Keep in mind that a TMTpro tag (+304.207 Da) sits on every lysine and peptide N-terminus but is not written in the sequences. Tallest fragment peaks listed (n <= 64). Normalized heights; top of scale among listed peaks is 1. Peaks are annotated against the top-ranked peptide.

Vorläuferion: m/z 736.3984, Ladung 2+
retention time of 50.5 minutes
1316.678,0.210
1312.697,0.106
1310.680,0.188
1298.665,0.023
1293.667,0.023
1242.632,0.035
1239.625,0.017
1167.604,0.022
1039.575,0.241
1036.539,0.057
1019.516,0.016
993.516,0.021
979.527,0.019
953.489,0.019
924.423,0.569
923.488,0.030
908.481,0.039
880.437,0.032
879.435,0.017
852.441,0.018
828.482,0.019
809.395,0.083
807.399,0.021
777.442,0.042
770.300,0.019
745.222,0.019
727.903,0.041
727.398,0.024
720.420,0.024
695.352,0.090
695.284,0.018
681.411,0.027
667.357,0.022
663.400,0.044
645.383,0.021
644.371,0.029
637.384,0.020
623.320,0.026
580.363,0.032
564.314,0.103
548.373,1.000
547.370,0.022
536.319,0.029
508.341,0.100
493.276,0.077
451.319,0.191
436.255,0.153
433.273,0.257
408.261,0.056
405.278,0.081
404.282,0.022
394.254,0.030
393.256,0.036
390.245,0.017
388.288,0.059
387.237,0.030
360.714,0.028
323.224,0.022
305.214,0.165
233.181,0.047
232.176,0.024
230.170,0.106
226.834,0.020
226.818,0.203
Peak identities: 451.319 -> y1 +K, 548.373 -> y2 +P, 663.400 -> y3 +D, 777.442 -> y4 +N, 908.481 -> y5 +M, 979.527 -> y6 +A, 1036.539 -> y7 +G, 436.255 -> b1 +M, 493.276 -> b2 +G, 564.314 -> b3 +A, 695.352 -> b4 +M, 809.395 -> b5 +N, 924.423 -> b6 +D, 645.383 -> y3-H2O, 1019.516 -> y7-NH3, 408.261 -> a1, 536.319 -> a3, 667.357 -> a4, 727.398 -> prec-H2O²⁺, 305.214 -> whole tag, 727.903 -> prec-H2O²⁺ iso1
Ranking:
1. MGAMNDPK | 0.99
Mods: only the fixed ones
Formula: C50[13C]14H108N12[15N]4O18S2
Explained intensity: 55%
Protein: Putative signal peptide protein containing LysM motif (Bd2473, Q6MKC8)
Residues: 261-268
Taxon: Bdellovibrio bacteriovorus
Neutral mass: 1470.782 Da
Looks chimeric with: QPNFTEK [z=2] - 580.363 -> y2, 644.371 -> b3, 681.411 -> y3, 828.482 -> y4, 1039.575 -> y6

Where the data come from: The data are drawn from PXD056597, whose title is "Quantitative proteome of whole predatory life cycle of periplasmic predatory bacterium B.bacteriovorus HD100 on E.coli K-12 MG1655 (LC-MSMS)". The sample comes from Bdellovibrio bacteriovorus HD100. Sample conditions: strain: HD100 and K-12 MG1655; material: cell pellet; genotype: wild type; medium: Ca/HEPES buffer. Digestion protease: trypsin. Spectra from Orbitrap Fusion Lumos.